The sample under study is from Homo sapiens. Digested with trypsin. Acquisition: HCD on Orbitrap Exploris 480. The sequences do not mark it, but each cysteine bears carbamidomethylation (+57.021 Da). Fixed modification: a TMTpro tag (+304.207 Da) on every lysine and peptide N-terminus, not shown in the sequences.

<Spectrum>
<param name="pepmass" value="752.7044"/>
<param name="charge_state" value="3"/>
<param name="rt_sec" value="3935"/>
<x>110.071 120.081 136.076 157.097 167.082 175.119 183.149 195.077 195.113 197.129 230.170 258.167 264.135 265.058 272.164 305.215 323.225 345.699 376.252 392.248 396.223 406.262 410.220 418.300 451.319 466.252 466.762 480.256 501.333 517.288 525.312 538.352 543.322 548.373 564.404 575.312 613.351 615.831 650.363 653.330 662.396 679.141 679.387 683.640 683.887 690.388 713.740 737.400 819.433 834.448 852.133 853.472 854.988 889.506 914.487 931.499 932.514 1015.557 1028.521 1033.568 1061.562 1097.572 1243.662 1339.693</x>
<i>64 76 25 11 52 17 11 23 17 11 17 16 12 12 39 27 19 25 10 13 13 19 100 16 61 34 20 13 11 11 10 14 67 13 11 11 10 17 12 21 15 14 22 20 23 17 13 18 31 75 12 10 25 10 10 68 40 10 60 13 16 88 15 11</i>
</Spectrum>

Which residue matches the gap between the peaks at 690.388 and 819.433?
Here the gap is 129.045, a match for glutamate (E) with its residue mass of 129.043.

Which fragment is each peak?
110.071 → H immonium
120.081 → F immonium
175.119 → y1+
195.113 → internal PP
265.058 → internal PS(ph)
272.164 → b2++
305.215 → tag ion
345.699 → b3++
406.262 → b1+
410.220 → b4++
466.252 → y9++
466.762 → b5++
480.256 → y4+
525.312 → b2-H2O+
543.322 → b2+
650.363 → y6+
662.396 → a3+
690.388 → b3+
737.400 → y7+
819.433 → b4+
834.448 → y8+
931.499 → y9+
932.514 → b5+
1033.568 → a6+
1061.562 → b6+
1097.572 → y11-H3PO4+
1339.693 → y13-H3PO4+

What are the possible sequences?
* THFELEPS(ph)PPSGLGFTR	near certain